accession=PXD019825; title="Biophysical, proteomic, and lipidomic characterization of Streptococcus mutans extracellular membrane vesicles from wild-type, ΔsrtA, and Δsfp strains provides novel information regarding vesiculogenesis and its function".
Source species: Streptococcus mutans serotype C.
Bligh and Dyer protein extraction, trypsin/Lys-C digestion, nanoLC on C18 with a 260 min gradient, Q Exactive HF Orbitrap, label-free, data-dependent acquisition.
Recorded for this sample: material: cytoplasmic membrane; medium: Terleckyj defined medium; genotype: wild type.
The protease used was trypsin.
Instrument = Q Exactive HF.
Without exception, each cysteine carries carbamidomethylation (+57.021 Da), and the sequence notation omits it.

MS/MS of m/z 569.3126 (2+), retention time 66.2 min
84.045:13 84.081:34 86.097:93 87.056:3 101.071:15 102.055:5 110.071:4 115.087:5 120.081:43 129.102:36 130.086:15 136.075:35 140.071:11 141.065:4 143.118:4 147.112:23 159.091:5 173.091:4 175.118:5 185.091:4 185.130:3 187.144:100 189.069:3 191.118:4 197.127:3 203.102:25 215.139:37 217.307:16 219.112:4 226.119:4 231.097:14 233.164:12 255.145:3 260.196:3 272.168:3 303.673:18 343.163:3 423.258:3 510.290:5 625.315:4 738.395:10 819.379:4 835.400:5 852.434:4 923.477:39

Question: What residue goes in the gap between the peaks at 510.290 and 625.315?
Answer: The separation is 115.025, consistent with aspartate (D) at residue mass 115.027.

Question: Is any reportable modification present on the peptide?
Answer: No, nothing to report.

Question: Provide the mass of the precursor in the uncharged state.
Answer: 1136.611 Da, calculated as (m/z − 1.00728) × 2.

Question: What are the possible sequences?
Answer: {"TLANLDSYIK": 0.99}

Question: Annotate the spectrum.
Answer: 147.11 y1, 260.20 y2, 423.26 y3, 510.29 y4, 625.32 y5, 738.40 y6, 852.43 y7, 923.48 y8, 215.14 b2, 129.10 y1-H2O, 130.09 y1-NH3, 197.13 b2-H2O, 187.14 a2, 84.08 imm. K-NH3, 86.10 imm. L/I, 136.08 imm. Y

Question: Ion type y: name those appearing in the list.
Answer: y1, y2, y3, y4, y5, y6, y7 and y8.